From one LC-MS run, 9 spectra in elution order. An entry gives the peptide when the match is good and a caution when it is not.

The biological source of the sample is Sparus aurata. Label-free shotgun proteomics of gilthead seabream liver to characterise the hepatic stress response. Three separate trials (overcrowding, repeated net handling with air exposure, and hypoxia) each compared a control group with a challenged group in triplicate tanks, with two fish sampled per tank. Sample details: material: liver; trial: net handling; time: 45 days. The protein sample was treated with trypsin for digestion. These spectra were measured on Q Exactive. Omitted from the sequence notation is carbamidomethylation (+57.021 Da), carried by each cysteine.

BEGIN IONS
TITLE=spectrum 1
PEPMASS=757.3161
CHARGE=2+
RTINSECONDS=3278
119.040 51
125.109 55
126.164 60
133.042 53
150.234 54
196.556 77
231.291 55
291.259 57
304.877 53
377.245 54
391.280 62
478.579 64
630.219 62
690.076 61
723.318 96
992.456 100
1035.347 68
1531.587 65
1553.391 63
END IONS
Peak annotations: [(723.318, "y6"), (992.456, "y9"), (133.042, "C(cam) immonium")]
Sequences that fit:
* MTCEPTAPFSCGR (0.60)

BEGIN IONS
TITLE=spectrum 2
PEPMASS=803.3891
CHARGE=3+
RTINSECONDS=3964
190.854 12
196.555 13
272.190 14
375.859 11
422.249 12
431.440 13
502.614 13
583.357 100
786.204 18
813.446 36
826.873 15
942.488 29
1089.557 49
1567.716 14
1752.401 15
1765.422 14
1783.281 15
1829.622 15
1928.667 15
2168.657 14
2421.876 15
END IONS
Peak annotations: [(583.357, "y5"), (813.446, "y7"), (942.488, "y8"), (1089.557, "y9")]
Sequences that fit:
* ITHSSGGKYECVFETEPPLTR (0.60)

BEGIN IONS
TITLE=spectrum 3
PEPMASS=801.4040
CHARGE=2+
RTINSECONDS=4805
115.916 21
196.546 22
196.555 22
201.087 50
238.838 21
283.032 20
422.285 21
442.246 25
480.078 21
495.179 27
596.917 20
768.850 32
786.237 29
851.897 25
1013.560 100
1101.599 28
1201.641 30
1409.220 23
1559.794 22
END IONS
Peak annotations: [(1013.560, "y9"), (1201.641, "y11"), (201.087, "b2")]
Sequences that fit:
* AEAETSPAELSVLER (0.60)

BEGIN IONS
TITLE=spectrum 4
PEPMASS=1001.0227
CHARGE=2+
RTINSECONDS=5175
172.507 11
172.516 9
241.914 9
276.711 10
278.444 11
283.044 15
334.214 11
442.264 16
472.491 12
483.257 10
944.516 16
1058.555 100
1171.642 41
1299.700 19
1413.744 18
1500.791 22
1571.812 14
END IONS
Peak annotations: [(944.516, "y8"), (1058.555, "y10"), (1171.642, "y11"), (1299.700, "y12"), (1413.744, "y13"), (1571.812, "y15"), (483.257, "b6-H2O")]
Sequences that fit:
* TGLGTASNQIGGASEQLLQR (0.90)
Mods: none
Elemental formula: C82H141N27O31
Error: +1.1 ppm
Bond coverage: 6 of 19
Protein: Perilipin (plin3, A0A671XBN6)

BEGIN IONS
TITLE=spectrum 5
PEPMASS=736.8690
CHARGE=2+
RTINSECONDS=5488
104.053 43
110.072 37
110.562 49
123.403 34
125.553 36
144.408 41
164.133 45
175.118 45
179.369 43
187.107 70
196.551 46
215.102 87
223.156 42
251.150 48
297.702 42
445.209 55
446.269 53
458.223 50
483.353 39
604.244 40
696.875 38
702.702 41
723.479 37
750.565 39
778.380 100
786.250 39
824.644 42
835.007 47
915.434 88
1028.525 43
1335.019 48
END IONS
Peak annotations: [(175.118, "y1"), (778.380, "y6"), (915.434, "y7"), (458.223, "y7(2+)"), (1028.525, "y8"), (215.102, "b2"), (445.209, "b4"), (187.107, "a2"), (223.156, "int. LH-CO"), (251.150, "int. LH"), (104.053, "M immonium"), (110.072, "H immonium")]
Sequences that fit:
* DVMVLHINNFDR (0.90)
Mods: none
Elemental formula: C64H101N19O19S
Error: -0.5 ppm
Bond coverage: 5 of 11
Protein: Protein disulfide-isomerase (LOC115582785, A0A671XCS0)

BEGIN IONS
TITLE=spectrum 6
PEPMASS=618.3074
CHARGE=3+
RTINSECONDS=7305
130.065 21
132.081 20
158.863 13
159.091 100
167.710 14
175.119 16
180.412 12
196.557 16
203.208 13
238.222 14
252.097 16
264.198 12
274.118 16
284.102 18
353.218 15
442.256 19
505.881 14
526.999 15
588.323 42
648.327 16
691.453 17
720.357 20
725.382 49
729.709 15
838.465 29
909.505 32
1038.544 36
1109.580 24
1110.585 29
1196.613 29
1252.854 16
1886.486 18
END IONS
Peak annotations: [(175.119, "y1"), (588.323, "y4"), (725.382, "y5"), (838.465, "y6"), (909.505, "y7"), (1038.544, "y8"), (1109.580, "y9"), (1196.613, "y10"), (159.091, "W immonium"), (1110.585, "y9 13C")]
Sequences that fit:
* IDWNQSAEALHNWIR (0.99)
Mods: none
Elemental formula: C83H121N25O24
Error: -0.7 ppm
Bond coverage: 8 of 14
Protein: Aldehyde dehydrogenase 1 family member L1 (ALDH1L1, A0A671UEE5)

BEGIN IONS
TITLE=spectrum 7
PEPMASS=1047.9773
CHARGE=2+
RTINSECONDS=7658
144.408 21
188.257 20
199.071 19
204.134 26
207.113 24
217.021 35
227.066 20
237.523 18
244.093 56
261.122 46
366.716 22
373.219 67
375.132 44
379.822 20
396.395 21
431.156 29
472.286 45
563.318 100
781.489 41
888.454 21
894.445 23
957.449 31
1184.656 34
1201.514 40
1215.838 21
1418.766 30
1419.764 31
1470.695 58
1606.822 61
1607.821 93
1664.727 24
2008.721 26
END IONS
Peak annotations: [(204.134, "y2"), (563.318, "y5"), (957.449, "y8"), (1201.514, "y10"), (1470.695, "y13"), (207.113, "a2")]
Sequences that fit:
* YAQDFGLVDESCFPYVGK (0.90)
Mods: only the fixed ones
Elemental formula: C96H135N21O30S
Error: -0.2 ppm
Bond coverage: 5 of 17
Protein: Dipeptidyl peptidase 1 (CTSC, A0A671UTY8)
Further peaks fit a co-eluting peptide: ENMIGMSFTNTSPLVVPTR, charge 2, m/z 1047.52; its peaks: b2 244.093, y3 373.219, b3 375.132, y4 472.286, y7 781.489, y11 1184.656, y13 1418.766, y15 1606.822

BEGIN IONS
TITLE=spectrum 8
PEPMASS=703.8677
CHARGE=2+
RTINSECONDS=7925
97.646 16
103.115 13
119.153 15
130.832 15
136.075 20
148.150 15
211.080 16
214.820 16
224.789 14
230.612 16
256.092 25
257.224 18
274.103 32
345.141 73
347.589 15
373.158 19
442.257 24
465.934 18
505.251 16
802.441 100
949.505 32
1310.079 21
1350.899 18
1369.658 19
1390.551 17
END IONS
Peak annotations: [(802.441, "y8"), (949.505, "y9"), (274.103, "b3"), (345.141, "b4"), (256.092, "b3-H2O")]
Sequences that fit:
* (ac)-SSGALFPSLVSGSR (0.90)
Mods: acetylation on the N-terminus
Elemental formula: C61H99N17O21
Error: +0.5 ppm
Bond coverage: 4 of 13
Protein: ADRM1 26S proteasome ubiquitin receptor (ADRM1, A0A671Z1G5)

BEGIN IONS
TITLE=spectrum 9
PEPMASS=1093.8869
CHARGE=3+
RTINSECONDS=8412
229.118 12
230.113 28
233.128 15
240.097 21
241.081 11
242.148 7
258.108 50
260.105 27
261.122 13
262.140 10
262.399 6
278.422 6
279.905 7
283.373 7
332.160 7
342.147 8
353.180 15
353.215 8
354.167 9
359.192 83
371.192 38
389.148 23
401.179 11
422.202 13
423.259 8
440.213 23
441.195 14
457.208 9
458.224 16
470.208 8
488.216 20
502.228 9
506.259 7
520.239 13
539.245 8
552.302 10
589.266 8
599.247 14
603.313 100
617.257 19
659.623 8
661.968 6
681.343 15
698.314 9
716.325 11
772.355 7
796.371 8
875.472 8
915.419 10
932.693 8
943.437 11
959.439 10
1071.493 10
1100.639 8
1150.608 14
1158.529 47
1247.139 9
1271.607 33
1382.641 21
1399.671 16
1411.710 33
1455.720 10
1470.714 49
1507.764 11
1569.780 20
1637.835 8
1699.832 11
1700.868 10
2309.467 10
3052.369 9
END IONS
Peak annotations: [(262.140, "y2"), (359.192, "y3"), (506.259, "y4"), (603.313, "y5"), (1150.608, "y10"), (1507.764, "y13"), (1411.710, "y26(2+)"), (258.108, "b2"), (371.192, "b3"), (458.224, "b4"), (240.097, "b2-H2O"), (241.081, "b2-NH3"), (353.180, "b3-H2O"), (354.167, "b3-NH3"), (440.213, "b4-H2O"), (441.195, "b4-NH3"), (772.355, "b7-NH3"), (959.439, "b9-H2O"), (230.113, "a2"), (233.128, "int. PY-CO"), (242.148, "int. VAA"), (261.122, "int. PY"), (332.160, "int. PYA"), (401.179, "int. ASQN"), (457.208, "int. PFPD"), (520.239, "int. PYAST")]
Sequences that fit:
* QELSPYASTPVAASQNKLEDLYSAIPFPDK (0.90)
Mods: none
Elemental formula: C148H227N35O49
Error: +1.3 ppm
Bond coverage: 9 of 29
Protein: Zgc:162396 (zgc:162396, A0A671VYS5)
Further peaks fit a co-eluting peptide: EVMQEVAQLSQFDEELYK, charge 2, m/z 1093.52; its peaks: b2 229.118, y3 423.259, b4 488.216, y4 552.302, b5 617.257, y5 681.343, b6 716.325, y6 796.371, b8 915.419, y7 943.437, y8 1071.493, y9 1158.529, y10 1271.607, y11 1399.671, y12 1470.714, y13 1569.780